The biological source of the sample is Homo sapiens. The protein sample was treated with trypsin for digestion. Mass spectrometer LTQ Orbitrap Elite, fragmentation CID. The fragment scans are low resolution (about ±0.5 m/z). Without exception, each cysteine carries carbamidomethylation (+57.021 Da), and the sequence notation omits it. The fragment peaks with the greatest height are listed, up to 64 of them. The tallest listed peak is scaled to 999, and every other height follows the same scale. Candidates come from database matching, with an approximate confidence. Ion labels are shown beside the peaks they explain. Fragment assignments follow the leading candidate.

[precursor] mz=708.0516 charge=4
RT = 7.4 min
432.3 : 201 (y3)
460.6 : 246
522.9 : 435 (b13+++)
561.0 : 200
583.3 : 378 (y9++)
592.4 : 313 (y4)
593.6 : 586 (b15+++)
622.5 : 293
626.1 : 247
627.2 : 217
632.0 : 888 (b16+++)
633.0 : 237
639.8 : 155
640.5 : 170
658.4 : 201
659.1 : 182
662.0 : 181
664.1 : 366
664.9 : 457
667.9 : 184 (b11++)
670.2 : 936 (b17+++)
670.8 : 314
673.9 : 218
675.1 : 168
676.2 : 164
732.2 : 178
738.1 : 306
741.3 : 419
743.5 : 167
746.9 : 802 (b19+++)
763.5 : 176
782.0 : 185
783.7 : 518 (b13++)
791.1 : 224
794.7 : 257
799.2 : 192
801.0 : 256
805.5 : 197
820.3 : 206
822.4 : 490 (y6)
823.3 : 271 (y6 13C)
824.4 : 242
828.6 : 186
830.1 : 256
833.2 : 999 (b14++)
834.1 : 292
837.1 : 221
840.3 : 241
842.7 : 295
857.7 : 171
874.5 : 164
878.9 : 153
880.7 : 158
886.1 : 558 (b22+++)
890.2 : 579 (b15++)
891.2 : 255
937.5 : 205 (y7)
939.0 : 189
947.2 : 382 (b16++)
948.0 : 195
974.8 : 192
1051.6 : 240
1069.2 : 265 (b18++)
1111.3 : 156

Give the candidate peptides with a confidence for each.
1. HSVVKKCCYDGACVNNDETCEQR, probability 99%

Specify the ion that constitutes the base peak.
The peak at m/z 833.2 is b14++: the first 14 residues (HSVVKKCCYDGACV), charge 2+.

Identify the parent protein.
Complement C5 (C5, P01031), residues 692 to 714.